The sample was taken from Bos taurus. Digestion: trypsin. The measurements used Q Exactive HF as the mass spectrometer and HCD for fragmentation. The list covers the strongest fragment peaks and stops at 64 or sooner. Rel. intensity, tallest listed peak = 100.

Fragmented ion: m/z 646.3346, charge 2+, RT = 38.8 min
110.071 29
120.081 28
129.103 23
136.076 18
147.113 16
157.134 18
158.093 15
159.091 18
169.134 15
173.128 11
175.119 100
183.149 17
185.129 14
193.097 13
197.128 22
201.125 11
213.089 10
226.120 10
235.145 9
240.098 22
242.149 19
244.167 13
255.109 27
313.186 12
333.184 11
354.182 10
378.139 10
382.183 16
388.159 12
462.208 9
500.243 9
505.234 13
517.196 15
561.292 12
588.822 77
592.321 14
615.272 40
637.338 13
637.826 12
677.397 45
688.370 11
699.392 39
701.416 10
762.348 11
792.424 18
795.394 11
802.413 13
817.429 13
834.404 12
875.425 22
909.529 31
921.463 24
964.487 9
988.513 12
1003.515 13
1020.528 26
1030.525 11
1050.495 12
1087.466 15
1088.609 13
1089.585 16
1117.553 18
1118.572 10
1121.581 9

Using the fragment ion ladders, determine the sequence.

Since the precursor at m/z 646.3346 has charge 2+, its neutral mass is 1290.655 Da.

The y series is read from the C-terminus and starts from water plus a proton (19.018):
y1 175.119: +156.101 = R
y 677.397: +502.278 = unidentified residues
y 792.424: +115.027 = D
y 921.463: +129.039 = E
y 1020.528: +99.065 = V
Intact peptide (MH+) less the final y ion: 271.13 = maybe D + R; order not shown

b ladder, read from the N-terminal end, beginning with a proton (1.007):
b 500.243: +499.236 = unidentified residues
b 615.272: +115.029 = D
b 762.348: +147.076 = F
b 875.425: +113.077 = L/I
b 988.513: +113.088 = L/I
b 1117.553: +129.040 = E
Last b ion to whole peptide (MH+, less water): 156.10 = R

So far the sequence reads {271.13}VEDFLLER, with masses in place of the unread parts. Read L as L or I.

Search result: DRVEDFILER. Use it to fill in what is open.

DR weighs 271.128, for the gap of 271.13.
Its calculated mass is 1290.657 Da, and the precursor gives 1290.655.

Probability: 0.99
Fragment annotation:
- y_1, 175.119
- y_5, 677.397
- y_6, 792.424
- y_7, 921.463
- y_8, 1020.528
- y_9++, 588.822
- b_4, 500.243
- b_5, 615.272
- b_6, 762.348
- b_7, 875.425
- b_8, 988.513
- b_9, 1117.553
- y_1-NH3, 158.093
- y_8-NH3, 1003.515
- b_2-NH3, 255.109
- b_3-NH3, 354.182
- prec-NH3++, 637.826
- imm(F), 120.081